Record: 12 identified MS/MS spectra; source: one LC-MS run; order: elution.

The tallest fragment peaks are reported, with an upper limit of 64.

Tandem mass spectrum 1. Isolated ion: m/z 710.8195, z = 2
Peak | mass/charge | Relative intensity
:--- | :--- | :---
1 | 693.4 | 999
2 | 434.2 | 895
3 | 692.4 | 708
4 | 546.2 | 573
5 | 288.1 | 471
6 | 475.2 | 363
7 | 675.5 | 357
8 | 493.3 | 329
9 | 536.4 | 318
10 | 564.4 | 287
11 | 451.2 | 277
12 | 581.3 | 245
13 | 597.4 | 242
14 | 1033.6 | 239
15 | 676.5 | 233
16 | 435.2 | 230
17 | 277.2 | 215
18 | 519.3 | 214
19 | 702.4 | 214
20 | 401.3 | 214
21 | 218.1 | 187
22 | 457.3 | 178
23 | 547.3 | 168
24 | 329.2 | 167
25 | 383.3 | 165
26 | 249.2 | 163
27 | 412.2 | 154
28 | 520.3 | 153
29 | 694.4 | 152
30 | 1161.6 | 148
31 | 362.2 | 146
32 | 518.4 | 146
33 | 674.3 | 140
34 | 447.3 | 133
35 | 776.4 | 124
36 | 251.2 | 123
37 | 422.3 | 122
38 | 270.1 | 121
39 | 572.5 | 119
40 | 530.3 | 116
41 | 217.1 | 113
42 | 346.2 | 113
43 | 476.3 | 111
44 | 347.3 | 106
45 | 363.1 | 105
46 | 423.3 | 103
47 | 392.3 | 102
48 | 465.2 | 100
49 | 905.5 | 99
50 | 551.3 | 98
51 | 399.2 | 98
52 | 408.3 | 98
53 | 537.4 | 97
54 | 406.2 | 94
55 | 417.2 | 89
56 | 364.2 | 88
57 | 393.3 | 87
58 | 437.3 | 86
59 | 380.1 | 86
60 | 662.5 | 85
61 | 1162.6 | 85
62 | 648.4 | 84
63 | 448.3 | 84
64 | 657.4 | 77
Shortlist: {"MQQQEQQQGGMK": 0.90}
Modified residues: none; Chemical formula: C55H93N19O21S2; Theoretical neutral mass: 1419.6235 Da; Precursor mass error: +0.7 ppm; Bonds covered: 6 of 11; Protein's organism: Bacillus subtilis; Residues whose order the peaks leave open: M1-Q2, G9-K12
Annotation:
m/z 392.3: y4
m/z 581.3: y10^2+
m/z 648.4: y6
m/z 776.4: y7
m/z 905.5: y8
m/z 1033.6: y9
m/z 1161.6: y10
m/z 1162.6: y10 13C

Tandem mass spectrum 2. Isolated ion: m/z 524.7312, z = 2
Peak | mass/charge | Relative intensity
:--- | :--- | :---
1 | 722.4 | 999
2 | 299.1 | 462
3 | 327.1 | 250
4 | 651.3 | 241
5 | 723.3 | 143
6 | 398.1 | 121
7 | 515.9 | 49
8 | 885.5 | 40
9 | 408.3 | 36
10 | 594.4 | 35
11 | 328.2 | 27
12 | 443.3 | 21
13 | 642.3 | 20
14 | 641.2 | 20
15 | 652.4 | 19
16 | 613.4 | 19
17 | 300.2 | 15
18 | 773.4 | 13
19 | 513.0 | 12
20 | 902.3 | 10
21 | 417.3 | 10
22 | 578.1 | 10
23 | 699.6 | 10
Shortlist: {"YYAGWC[Carbamidomethyl]TK": 0.99}
Modified residues: carbamidomethylation on C6; Chemical formula: C49H65N11O13S; Theoretical neutral mass: 1047.4484 Da; Precursor mass error: -0.5 ppm; Bonds covered: 6 of 7; Protein's organism: Bacillus subtilis; Residues whose order the peaks leave open: C6-T7
Annotation:
m/z 299.1: a2
m/z 327.1: b2
m/z 398.1: b3
m/z 408.3: y3
m/z 443.3: y7^2+
m/z 515.9: precursor-H2O^2+
m/z 594.4: y4
m/z 651.3: y5
m/z 652.4: y5 13C
m/z 722.4: y6
m/z 723.3: y6 13C
m/z 885.5: y7
m/z 902.3: b7

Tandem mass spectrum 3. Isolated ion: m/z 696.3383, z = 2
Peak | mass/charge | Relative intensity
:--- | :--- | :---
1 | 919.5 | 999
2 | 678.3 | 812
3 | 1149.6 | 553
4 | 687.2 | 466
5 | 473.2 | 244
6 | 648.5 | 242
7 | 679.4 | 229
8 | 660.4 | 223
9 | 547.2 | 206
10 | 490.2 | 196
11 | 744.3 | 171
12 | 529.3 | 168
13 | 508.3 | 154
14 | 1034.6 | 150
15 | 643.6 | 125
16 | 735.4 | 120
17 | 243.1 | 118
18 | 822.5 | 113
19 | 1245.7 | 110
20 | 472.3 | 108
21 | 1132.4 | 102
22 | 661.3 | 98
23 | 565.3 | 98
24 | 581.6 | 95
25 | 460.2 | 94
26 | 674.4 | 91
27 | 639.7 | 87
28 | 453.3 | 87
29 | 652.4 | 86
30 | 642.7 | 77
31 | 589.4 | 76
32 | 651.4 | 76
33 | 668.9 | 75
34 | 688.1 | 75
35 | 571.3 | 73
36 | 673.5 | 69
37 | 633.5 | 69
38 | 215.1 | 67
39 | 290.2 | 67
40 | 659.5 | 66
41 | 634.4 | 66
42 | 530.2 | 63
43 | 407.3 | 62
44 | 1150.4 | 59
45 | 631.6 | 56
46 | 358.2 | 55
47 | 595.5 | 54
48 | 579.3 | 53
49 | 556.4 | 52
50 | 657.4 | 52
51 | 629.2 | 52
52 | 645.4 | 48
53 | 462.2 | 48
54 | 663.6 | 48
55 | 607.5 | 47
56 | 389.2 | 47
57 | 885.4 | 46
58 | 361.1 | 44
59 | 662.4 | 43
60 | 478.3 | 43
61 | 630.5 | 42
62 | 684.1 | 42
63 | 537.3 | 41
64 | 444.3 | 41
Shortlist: {"IEDDPSSPQYIK": 0.99}
Modified residues: none; Chemical formula: C61H94N14O23; Theoretical neutral mass: 1390.6616 Da; Precursor mass error: +0.3 ppm; Bonds covered: 8 of 11; Protein's organism: Bacillus subtilis; Residues whose order the peaks leave open: I1-E2, P8-Y10
Annotation:
m/z 215.1: a2
m/z 243.1: b2
m/z 358.2: b3
m/z 460.2: y8^2+
m/z 473.2: b4
m/z 648.5: y5
m/z 657.4: b6
m/z 687.2: precursor-H2O^2+
m/z 735.4: y6
m/z 744.3: b7
m/z 822.5: y7
m/z 919.5: y8
m/z 1034.6: y9
m/z 1132.4: b10
m/z 1149.6: y10
m/z 1150.4: y10 13C
m/z 1245.7: b11

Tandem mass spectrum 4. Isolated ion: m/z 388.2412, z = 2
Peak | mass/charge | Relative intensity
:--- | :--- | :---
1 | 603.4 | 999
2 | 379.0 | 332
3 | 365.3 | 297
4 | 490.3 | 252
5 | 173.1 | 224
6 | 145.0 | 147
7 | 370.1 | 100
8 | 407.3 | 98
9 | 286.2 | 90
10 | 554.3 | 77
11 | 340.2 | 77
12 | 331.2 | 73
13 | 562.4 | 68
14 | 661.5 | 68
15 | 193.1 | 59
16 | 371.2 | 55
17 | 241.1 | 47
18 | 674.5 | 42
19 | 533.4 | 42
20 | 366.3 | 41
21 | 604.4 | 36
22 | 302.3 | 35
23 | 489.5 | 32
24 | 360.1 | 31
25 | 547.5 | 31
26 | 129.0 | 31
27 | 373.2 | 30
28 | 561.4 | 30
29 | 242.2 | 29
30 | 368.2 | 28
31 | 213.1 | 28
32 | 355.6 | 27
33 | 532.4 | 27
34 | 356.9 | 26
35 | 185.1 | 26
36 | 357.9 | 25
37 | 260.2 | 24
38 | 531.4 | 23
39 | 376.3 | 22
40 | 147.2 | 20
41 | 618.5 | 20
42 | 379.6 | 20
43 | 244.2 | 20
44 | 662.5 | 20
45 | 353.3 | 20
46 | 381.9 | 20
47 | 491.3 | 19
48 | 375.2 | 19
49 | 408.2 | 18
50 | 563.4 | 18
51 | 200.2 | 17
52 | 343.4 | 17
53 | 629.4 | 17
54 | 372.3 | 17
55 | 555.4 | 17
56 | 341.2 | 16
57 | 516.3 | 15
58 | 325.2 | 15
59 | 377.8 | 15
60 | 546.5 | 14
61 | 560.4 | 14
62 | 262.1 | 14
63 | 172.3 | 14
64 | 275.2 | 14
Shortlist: {"TAIVMLK": 0.95}
Modified residues: none; Chemical formula: C35H66N8O9S; Theoretical neutral mass: 774.4673 Da; Precursor mass error: +0.6 ppm; Bonds covered: 5 of 6; Protein's organism: Bacillus subtilis; Residues whose order the peaks leave open: V4-M5
Annotation:
m/z 145.0: a2
m/z 147.2: y1
m/z 173.1: b2
m/z 260.2: y2
m/z 286.2: b3
m/z 379.0: precursor-H2O^2+
m/z 490.3: y4
m/z 491.3: y4 13C
m/z 603.4: y5
m/z 604.4: y5 13C
m/z 674.5: y6

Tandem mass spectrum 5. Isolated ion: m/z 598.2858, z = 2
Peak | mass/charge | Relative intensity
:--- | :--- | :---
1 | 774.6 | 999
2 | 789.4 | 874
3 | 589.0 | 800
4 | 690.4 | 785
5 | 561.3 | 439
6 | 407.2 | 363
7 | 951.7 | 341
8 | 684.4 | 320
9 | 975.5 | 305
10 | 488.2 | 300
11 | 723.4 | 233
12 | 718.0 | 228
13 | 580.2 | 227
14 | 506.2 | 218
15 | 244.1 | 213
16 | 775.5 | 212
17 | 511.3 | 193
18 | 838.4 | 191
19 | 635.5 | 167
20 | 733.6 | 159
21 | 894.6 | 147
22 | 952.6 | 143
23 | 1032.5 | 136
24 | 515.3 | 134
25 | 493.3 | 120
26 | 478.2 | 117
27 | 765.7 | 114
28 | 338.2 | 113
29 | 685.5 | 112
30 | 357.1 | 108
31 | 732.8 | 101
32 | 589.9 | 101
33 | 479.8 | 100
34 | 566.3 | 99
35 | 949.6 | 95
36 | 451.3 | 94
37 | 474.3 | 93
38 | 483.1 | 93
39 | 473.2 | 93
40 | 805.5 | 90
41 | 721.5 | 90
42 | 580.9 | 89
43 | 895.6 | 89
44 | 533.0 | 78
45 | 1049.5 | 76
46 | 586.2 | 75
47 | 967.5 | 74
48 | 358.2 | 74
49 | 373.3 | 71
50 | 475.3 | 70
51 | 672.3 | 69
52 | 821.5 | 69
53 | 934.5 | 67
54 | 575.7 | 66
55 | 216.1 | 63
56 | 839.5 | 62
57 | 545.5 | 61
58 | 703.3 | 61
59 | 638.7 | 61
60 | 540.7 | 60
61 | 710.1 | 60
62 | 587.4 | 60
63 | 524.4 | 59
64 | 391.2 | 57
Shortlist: {"YGWVEGIEDK": 0.99}
Modified residues: none; Chemical formula: C55H78N12O18; Theoretical neutral mass: 1194.5557 Da; Precursor mass error: +1.1 ppm; Bonds covered: 8 of 9; Protein's organism: Bacillus subtilis; Residues whose order the peaks leave open: G6-I7
Annotation:
m/z 373.3: y3-H2O
m/z 391.2: y3
m/z 407.2: b3
m/z 478.2: a4
m/z 488.2: b4-H2O or y8^2+
m/z 506.2: b4
m/z 561.3: y5
m/z 589.0: precursor-H2O^2+
m/z 672.3: y6-H2O
m/z 690.4: y6
m/z 789.4: y7
m/z 805.5: b7
m/z 934.5: b8
m/z 975.5: y8
m/z 1032.5: y9
m/z 1049.5: b9

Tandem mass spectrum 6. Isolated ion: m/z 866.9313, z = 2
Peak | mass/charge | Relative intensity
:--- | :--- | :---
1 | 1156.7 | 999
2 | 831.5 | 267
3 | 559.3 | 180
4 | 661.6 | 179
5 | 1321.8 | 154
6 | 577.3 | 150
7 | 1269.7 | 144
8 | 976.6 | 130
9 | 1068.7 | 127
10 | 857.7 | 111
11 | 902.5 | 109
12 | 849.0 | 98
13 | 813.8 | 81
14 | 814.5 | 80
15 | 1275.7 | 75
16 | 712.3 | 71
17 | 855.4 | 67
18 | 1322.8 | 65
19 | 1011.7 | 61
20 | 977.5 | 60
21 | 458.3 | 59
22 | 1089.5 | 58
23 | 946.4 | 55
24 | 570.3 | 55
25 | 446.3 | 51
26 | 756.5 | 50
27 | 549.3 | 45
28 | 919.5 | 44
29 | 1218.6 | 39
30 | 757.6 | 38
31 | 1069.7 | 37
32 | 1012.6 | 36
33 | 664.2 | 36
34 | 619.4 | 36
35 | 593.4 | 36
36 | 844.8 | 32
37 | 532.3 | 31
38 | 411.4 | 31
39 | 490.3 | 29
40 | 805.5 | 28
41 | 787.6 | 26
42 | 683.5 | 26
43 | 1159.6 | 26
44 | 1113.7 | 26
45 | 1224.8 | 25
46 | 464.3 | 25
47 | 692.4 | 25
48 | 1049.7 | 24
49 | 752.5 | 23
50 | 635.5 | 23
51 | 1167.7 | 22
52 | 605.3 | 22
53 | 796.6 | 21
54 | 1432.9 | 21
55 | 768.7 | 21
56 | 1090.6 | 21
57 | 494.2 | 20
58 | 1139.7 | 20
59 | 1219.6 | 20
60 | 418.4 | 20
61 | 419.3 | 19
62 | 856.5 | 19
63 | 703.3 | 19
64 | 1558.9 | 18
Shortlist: {"TGAAYLPLDPEFPADR": 0.99}
Modified residues: none; Chemical formula: C79H117N19O25; Theoretical neutral mass: 1731.8468 Da; Precursor mass error: +0.7 ppm; Bonds covered: 9 of 15; Protein's organism: Bacillus subtilis; Residues whose order the peaks leave open: T1-A3, P7-L8, P10-E11, P13-D15
Annotation:
m/z 446.3: b5-H2O
m/z 458.3: y4
m/z 464.3: b5
m/z 549.3: a6
m/z 559.3: b6-H2O
m/z 577.3: b6
m/z 605.3: y5
m/z 635.5: y11^2+
m/z 752.5: y13^2+
m/z 787.6: b8
m/z 831.5: y7
m/z 857.7: precursor-H2O^2+
m/z 902.5: b9
m/z 946.4: y8
m/z 1156.7: y10
m/z 1269.7: y11
m/z 1275.7: b12
m/z 1432.9: y12
m/z 1558.9: b15

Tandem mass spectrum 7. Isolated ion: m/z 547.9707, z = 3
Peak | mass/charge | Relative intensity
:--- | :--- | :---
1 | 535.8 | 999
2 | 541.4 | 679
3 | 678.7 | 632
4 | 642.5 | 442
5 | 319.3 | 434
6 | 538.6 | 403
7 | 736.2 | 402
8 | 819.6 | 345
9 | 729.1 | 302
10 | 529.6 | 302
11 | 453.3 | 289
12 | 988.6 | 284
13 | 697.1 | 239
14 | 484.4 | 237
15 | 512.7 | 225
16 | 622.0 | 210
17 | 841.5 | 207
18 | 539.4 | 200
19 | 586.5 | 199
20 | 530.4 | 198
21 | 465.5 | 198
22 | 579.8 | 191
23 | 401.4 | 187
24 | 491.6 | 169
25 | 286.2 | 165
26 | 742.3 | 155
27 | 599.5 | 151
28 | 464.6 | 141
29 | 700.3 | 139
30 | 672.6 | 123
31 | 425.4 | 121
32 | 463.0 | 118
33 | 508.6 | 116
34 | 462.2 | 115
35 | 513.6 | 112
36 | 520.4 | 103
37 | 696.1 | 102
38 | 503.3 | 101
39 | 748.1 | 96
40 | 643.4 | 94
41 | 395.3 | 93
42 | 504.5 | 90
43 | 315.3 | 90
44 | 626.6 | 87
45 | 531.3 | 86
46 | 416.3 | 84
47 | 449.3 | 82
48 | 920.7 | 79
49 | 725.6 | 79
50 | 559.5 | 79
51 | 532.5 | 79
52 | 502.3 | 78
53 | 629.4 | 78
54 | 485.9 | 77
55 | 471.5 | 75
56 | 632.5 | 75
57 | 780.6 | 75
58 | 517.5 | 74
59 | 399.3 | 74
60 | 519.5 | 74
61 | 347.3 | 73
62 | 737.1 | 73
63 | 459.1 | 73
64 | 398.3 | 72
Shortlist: {"IGNGLDDGVFLGPVIR": 0.90}
Modified residues: none; Chemical formula: C74H120N20O22; Theoretical neutral mass: 1640.8886 Da; Precursor mass error: +1.0 ppm; Bonds covered: 6 of 15; Protein's organism: Bacillus subtilis; Residues whose order the peaks leave open: I1-G2, N3-G8, P13-R16
Annotation:
m/z 401.4: y7^2+
m/z 484.4: y4
m/z 485.9: b10-H2O^2+
m/z 541.4: y5
m/z 579.8: b12^2+
m/z 736.2: y14^2+
m/z 742.3: b8
m/z 841.5: b9
m/z 988.6: b10

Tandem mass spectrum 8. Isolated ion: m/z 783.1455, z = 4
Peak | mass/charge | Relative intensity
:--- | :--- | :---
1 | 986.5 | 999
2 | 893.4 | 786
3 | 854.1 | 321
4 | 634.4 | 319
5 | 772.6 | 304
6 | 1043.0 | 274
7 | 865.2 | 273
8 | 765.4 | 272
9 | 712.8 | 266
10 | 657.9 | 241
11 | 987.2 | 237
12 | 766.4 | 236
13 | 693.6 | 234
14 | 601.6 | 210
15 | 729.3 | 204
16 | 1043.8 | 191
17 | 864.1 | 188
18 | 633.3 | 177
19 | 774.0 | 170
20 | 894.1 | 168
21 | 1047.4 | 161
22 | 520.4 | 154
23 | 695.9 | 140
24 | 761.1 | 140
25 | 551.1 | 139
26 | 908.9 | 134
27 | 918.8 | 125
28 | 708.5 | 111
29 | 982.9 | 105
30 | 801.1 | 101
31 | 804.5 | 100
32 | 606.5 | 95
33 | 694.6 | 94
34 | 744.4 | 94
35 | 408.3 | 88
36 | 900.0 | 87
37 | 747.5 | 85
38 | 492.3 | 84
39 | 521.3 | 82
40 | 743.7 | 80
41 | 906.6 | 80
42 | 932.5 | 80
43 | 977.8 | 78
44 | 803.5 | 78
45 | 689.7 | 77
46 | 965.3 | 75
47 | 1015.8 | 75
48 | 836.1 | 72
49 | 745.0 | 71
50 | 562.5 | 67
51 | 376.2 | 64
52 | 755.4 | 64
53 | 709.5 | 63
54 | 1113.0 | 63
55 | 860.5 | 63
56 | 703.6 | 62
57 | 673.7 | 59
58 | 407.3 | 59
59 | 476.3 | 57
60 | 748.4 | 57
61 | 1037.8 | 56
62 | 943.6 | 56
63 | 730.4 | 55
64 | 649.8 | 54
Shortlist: {"QPDPVLQQMEQEYSAAITTNDALKPVSR": 0.90}
Modified residues: none; Chemical formula: C134H217N37O47S; Theoretical neutral mass: 3128.5448 Da; Precursor mass error: +2.6 ppm; Bonds covered: 11 of 27; Protein's organism: Bacillus subtilis; Residues whose order the peaks leave open: Q1-V5, L6-Q8, T18-R28
Annotation:
m/z 601.6: y11^2+
m/z 633.3: b6-NH3
m/z 657.9: y12^2+
m/z 693.6: y13^2+
m/z 729.3: y14^2+
m/z 772.6: y15^2+
m/z 854.1: y16^2+
m/z 864.1: b15-H2O^2+
m/z 865.2: y23^3+
m/z 906.6: b8
m/z 918.8: y17^2+
m/z 982.9: y18^2+
m/z 1047.4: y19^2+

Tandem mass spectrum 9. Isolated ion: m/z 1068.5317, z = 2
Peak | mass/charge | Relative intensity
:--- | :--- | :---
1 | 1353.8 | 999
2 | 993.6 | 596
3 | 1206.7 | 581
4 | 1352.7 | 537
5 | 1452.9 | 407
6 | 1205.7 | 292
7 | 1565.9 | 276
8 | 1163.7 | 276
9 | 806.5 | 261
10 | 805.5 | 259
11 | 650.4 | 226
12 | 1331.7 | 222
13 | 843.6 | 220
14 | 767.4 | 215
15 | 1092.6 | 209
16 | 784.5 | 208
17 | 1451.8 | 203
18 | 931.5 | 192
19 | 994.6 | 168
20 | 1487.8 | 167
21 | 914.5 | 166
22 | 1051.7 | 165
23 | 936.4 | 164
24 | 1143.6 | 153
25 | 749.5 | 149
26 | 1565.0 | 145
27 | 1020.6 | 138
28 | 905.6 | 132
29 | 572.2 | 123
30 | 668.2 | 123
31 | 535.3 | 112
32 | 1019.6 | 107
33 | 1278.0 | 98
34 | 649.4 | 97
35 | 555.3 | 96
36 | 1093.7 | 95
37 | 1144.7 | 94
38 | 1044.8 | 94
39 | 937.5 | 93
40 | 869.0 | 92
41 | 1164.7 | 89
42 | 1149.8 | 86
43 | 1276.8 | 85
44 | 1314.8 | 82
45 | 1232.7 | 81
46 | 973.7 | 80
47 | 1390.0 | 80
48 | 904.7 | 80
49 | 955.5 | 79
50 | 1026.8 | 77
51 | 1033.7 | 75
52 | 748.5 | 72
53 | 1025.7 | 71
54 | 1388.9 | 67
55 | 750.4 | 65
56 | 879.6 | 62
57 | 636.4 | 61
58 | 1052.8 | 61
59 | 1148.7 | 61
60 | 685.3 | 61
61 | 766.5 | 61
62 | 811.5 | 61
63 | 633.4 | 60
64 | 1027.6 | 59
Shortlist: {"EQNIDFLLAVGGGSVIDC[Carbamidomethyl]TK": 0.90, "NDENVLVFGEDVGVNGGVFR": 0.05}
Modified residues: carbamidomethylation on C18; Chemical formula: C92H150N24O32S; Theoretical neutral mass: 2135.0569 Da; Precursor mass error: -3.8 ppm; Bonds covered: 8 of 19; Protein's organism: Bacillus subtilis; Residues whose order the peaks leave open: E1-L7, S14-V15, I16-K20
Annotation, assuming the first:
m/z 636.4: y5
m/z 805.5: y7-NH3
m/z 879.6: y8
m/z 936.4: y9
m/z 937.5: y9 13C
m/z 955.5: b8-H2O
m/z 973.7: b8
m/z 993.6: y10
m/z 994.6: y10 13C
m/z 1026.8: b9-H2O
m/z 1092.6: y11
m/z 1093.7: y11 13C
m/z 1143.6: b10
m/z 1144.7: b10 13C
m/z 1163.7: y12
m/z 1164.7: y12 13C
m/z 1276.8: y13
m/z 1314.8: b13

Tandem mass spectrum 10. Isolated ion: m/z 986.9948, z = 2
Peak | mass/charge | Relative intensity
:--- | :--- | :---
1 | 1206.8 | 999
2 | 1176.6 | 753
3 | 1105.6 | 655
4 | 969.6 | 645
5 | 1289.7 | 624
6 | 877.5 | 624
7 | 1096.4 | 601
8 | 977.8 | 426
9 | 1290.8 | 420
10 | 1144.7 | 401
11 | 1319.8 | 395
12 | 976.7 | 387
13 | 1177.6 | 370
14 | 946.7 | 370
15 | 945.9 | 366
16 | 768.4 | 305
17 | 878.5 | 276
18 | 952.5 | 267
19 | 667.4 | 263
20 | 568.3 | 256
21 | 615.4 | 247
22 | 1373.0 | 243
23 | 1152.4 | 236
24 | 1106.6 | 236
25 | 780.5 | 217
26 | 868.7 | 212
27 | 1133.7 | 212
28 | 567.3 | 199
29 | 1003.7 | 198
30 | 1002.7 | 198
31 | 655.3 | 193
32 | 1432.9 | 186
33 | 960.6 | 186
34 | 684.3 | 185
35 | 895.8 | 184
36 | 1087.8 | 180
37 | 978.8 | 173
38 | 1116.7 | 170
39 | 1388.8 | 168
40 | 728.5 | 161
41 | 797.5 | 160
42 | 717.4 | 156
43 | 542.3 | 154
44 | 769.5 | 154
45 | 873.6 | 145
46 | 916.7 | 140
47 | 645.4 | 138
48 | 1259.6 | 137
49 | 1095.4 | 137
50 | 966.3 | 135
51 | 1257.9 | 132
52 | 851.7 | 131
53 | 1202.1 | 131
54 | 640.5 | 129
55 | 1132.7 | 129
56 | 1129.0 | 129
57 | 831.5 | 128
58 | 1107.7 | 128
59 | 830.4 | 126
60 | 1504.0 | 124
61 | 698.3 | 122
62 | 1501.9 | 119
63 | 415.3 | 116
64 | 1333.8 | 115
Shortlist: {"QEVLDVLAEVC[Carbamidomethyl]QDDIVK": 0.99}
Modified residues: carbamidomethylation on C11; Chemical formula: C84H141N21O31S; Theoretical neutral mass: 1971.9823 Da; Precursor mass error: -3.7 ppm; Bonds covered: 7 of 16; Protein's organism: Bacillus subtilis; Residues whose order the peaks leave open: Q1-D5, Q12-K17
Annotation:
m/z 567.3: b5-H2O
m/z 568.3: b5-NH3
m/z 645.4: y11^2+
m/z 667.4: b6-NH3
m/z 684.3: b6
m/z 717.4: y6
m/z 780.5: b7-NH3
m/z 797.5: b7
m/z 877.5: y7
m/z 878.5: y7 13C
m/z 976.7: y8
m/z 977.8: precursor-H2O^2+
m/z 1105.6: y9
m/z 1106.6: y9 13C
m/z 1176.6: y10
m/z 1177.6: y10 13C
m/z 1289.7: y11
m/z 1290.8: y11 13C
m/z 1388.8: y12

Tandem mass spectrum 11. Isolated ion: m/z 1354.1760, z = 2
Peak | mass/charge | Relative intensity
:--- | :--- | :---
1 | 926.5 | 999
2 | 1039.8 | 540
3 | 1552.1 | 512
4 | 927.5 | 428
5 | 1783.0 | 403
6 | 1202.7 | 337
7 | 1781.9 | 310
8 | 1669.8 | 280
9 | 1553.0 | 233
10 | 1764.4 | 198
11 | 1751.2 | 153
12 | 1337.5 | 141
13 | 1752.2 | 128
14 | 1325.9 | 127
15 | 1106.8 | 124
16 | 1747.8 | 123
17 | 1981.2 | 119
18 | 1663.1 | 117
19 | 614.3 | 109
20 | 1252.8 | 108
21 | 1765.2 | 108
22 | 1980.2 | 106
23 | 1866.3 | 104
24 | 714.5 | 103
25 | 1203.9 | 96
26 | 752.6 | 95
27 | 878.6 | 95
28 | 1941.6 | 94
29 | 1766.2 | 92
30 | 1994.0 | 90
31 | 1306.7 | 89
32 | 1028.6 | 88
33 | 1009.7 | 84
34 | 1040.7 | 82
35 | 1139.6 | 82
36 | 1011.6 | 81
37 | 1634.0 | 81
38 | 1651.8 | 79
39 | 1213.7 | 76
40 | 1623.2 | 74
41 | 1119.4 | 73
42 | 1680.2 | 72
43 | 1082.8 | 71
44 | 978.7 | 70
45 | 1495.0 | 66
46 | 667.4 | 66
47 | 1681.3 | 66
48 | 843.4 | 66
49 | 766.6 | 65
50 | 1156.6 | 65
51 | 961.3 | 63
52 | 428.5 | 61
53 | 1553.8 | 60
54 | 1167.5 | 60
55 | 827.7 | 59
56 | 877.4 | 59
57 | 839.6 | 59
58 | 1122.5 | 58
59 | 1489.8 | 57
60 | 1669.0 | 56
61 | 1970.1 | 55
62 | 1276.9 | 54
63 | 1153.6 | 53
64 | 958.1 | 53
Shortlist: {"AIDQVSNDNAQGEYYLPDVIEILK": 0.99}
Modified residues: none; Chemical formula: C120H187N29O42; Theoretical neutral mass: 2706.3388 Da; Precursor mass error: -0.5 ppm; Bonds covered: 12 of 23; Protein's organism: Bacillus subtilis; Residues whose order the peaks leave open: A1-Q4, V5-S6, E13-Y14, P17-D18, V19-K24
Annotation:
m/z 428.5: b4
m/z 614.3: b6
m/z 714.5: y6
m/z 843.4: b8
m/z 926.5: y8
m/z 927.5: y8 13C
m/z 1011.6: b10-NH3
m/z 1028.6: b10
m/z 1039.8: y9
m/z 1040.7: y9 13C
m/z 1139.6: b11-NH3
m/z 1156.6: b11
m/z 1202.7: y10
m/z 1203.9: y10 13C
m/z 1213.7: b12
m/z 1495.0: y12
m/z 1552.1: y13
m/z 1553.0: y13 13C
m/z 1651.8: b15-NH3
m/z 1669.0: b15
m/z 1751.2: y15
m/z 1752.2: y15 13C
m/z 1781.9: b16
m/z 1783.0: b16 13C
m/z 1980.2: y17
m/z 1981.2: y17 13C
m/z 1994.0: b18

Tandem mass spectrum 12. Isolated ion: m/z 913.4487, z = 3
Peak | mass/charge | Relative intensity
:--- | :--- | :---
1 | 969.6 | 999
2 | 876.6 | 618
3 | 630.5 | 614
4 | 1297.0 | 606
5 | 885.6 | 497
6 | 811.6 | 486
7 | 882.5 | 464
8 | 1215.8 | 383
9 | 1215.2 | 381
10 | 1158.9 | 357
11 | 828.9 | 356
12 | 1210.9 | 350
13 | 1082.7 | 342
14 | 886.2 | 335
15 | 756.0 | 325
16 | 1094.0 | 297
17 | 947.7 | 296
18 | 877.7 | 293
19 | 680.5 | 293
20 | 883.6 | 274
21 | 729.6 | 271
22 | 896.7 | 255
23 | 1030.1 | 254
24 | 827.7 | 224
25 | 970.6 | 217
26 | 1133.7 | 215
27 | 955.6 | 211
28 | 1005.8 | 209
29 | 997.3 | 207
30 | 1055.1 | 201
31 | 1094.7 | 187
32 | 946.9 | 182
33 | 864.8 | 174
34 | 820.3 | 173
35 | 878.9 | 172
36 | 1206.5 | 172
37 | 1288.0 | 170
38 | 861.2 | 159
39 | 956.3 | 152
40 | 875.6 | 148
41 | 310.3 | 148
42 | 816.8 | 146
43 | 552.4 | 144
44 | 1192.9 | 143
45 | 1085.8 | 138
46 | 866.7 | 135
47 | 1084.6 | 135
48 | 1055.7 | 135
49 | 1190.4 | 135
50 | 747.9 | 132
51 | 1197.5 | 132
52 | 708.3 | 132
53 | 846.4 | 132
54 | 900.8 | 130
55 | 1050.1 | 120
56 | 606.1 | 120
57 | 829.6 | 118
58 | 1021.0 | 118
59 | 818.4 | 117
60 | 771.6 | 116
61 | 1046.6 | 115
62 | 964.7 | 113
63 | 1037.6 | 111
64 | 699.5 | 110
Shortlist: {"DPMKDVEQELETLQLSAMQEIYK": 0.99}
Modified residues: none; Chemical formula: C118H192N28O42S2; Theoretical neutral mass: 2737.3190 Da; Precursor mass error: +1.9 ppm; Bonds covered: 11 of 22; Protein's organism: Bacillus subtilis; Residues whose order the peaks leave open: D1-T12
Annotation:
m/z 310.3: y2
m/z 552.4: y4
m/z 606.1: y10^2+
m/z 680.5: y5
m/z 699.5: b12-H2O^2+
m/z 708.3: b12^2+
m/z 756.0: b13-H2O^2+
m/z 811.6: y6
m/z 828.9: b14^2+
m/z 876.6: b15-H2O^2+
m/z 882.5: y7
m/z 883.6: y7 13C
m/z 885.6: b15^2+
m/z 955.6: b17-H2O^2+
m/z 964.7: b17^2+
m/z 969.6: y8
m/z 970.6: y8 13C
m/z 1030.1: b18^2+
m/z 1082.7: y9
m/z 1158.9: b20^2+
m/z 1215.2: b21^2+
m/z 1297.0: b22^2+

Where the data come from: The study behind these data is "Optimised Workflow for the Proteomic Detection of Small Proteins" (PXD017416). Taxonomy: Bacillus subtilis subsp. subtilis str. 168. Experimental condition: strain: 168 trp+; material: cells; extract: trypsin digest; method: LTQ Orbitrap Elite, CID. The proteins were cleaved with trypsin. Fragmentation mode: CID. MS2 resolution: low (0.5 m/z tolerance).